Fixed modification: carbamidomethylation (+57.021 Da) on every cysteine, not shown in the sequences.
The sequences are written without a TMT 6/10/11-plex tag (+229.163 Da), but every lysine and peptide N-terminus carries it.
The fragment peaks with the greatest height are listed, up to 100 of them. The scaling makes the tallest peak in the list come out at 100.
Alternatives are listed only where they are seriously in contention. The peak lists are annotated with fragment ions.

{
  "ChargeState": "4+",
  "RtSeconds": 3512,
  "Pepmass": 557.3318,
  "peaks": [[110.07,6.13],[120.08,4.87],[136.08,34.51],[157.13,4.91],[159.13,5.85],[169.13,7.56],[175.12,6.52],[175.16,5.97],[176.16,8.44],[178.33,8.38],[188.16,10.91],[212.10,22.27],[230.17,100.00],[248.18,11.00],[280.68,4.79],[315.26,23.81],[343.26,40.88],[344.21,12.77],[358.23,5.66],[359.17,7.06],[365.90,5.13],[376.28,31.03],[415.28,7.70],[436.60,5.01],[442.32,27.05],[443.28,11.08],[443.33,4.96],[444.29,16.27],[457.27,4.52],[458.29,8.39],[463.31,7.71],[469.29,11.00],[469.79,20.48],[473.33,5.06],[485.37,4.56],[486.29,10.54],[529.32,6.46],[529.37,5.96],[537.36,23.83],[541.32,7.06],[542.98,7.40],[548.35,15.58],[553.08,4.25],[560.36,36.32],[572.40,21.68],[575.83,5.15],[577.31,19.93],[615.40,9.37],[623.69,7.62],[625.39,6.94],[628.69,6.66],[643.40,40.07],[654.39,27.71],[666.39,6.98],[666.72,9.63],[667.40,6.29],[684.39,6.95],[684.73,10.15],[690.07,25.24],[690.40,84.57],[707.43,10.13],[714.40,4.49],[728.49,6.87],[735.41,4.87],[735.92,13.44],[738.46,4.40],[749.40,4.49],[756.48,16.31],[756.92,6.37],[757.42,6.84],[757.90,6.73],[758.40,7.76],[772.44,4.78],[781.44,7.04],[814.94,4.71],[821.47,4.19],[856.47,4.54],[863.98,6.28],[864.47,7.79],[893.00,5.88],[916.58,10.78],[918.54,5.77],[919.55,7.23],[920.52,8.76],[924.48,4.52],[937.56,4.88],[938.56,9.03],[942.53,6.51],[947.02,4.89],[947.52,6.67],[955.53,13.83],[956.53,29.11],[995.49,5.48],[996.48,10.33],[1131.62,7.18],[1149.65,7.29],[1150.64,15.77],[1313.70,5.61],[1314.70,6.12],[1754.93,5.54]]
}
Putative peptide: not identified

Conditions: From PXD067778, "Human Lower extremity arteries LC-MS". The sample material stems from Homo sapiens. Conditions of this sample: material: lower extremity artery. Peptides were produced with trypsin as the protease. Fragmentation: HCD; instrument: TripleTOF 5600.